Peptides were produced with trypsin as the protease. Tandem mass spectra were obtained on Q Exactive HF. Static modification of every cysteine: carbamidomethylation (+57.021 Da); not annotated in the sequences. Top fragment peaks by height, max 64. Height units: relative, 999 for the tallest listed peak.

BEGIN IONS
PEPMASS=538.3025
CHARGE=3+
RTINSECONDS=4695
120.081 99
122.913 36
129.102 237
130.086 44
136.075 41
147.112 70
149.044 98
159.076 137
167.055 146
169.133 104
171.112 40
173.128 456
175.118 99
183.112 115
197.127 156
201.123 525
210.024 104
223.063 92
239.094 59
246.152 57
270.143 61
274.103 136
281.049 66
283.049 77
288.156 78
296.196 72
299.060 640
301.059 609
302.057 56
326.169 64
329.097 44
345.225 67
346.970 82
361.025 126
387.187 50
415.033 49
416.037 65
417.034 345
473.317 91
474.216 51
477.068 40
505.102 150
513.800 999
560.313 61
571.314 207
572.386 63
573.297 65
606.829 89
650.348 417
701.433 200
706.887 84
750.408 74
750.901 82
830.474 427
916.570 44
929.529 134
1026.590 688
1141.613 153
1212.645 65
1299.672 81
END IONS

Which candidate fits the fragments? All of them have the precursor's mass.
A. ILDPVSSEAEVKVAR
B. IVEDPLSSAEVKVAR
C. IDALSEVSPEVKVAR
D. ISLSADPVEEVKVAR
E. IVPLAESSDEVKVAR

Select D (ISLSADPVEEVKVAR).

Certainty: very high, 99%
Annotation: 159.076 SA internal, 169.133 PV-CO internal, 171.112 VA internal, 173.128 a2, 175.118 y1, 183.112 b2-H2O, 197.127 PV internal, 201.123 b2, 246.152 y2, 270.143 SLS-H2O internal, 274.103 SAD internal, 288.156 SLS internal, 296.196 b3-H2O, 326.169 PVE internal, 345.225 y3, 387.187 LSAD internal, 473.317 y4, 513.800 y9++, 571.314 y10++, 572.386 y5, 606.829 y11++, 650.348 y12++, 701.433 y6, 706.887 y13++, 750.408 y14++, 830.474 y7, 929.529 y8, 1026.590 y9, 1141.613 y10, 1212.645 y11, 1299.672 y12